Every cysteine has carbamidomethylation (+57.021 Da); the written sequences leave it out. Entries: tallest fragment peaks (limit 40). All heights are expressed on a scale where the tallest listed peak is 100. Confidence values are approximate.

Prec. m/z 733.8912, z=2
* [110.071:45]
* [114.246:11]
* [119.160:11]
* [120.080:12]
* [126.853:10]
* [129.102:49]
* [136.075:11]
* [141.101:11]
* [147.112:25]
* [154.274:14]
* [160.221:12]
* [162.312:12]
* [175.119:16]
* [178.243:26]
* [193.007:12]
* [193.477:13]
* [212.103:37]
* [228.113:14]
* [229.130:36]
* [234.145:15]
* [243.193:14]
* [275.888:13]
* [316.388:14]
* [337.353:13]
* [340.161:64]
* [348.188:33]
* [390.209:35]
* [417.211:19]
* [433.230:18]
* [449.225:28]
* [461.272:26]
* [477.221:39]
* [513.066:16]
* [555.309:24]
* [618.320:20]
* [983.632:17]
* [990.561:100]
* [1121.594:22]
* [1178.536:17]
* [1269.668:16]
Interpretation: (+26)-NAQHPFTAIIGGSK
How sure: 0.90
PTMs: an acetaldehyde adduct on the N-terminus; Mass error: +0.1 ppm; Intensity explained: 55%; Bond coverage: 7 of 13; Protein match: Phosphoglycerate kinase (pgk, A0A2D3L615); Position in protein: 204-217; Species: Prevotella intermedia
Peaks accounted for:
y1: 147.112
y2: 234.145
y4: 348.188
y5: 461.272
y10: 990.561
b2: 212.103
b3: 340.161
b4: 477.221
y1-H2O: 129.102
y11-H2O²⁺: 555.309
a4: 449.225
int(PFTA): 417.211
imm H: 110.071
imm F: 120.080

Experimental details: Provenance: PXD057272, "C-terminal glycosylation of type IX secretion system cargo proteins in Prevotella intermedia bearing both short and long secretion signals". Taxon: Prevotella intermedia ATCC 25611 = DSM 20706. Conditions of this sample: strain: ATCC 25611; medium: brain-heart infusion and tryptic soy broth with hemin, vitamin K and cysteine; time: 24 h growth. Proteins were subjected to digestion with trypsin. Data acquired on Orbitrap Fusion Lumos.